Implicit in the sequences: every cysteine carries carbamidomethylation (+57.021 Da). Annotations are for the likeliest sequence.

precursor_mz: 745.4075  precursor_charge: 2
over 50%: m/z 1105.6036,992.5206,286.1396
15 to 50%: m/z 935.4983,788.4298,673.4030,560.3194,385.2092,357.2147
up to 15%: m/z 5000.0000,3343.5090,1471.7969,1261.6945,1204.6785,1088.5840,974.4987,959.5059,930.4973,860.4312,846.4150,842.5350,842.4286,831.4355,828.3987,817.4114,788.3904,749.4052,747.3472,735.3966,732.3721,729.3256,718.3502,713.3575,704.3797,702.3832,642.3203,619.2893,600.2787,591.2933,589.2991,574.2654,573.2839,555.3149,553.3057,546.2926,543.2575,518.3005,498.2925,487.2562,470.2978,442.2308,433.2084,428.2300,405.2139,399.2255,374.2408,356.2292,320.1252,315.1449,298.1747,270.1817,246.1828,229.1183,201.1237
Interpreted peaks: a2 201.1237, b2 229.1183, y2 246.1828, int. LGV 270.1817, b3 286.1396, int. WQ 315.1449, int. GFD 320.1252, y3-H2O 356.2292, y3-NH3 357.2147, y3 374.2408, b4 385.2092, int. LWQ 428.2300, int. IGFD 433.2084, a5 470.2978, b5 498.2925, int. DLWQ 543.2575, y9²⁺ 553.3057, b6 555.3149, y4 560.3194, y5 673.4030, b7 702.3832, y6 788.4298, b8 817.4114, b9 930.4973, y7 935.4983, y8 992.5206, y9-NH3 1088.5840, y9 1105.6036, y10 1204.6785, y11 1261.6945
Possible sequences:
1) DLGVIGFDLWQVK, high
Modified residues: none | Elemental formula: C71H108N16O19 | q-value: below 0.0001 | Order taken from the database: D1-L2, V12-K13

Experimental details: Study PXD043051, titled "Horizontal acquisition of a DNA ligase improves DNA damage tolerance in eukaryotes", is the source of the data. Source species: Adineta vaga. Sample conditions: material: whole animal soluble protein extract. The enzyme used for digestion was trypsin. Data acquired on timsTOF Pro.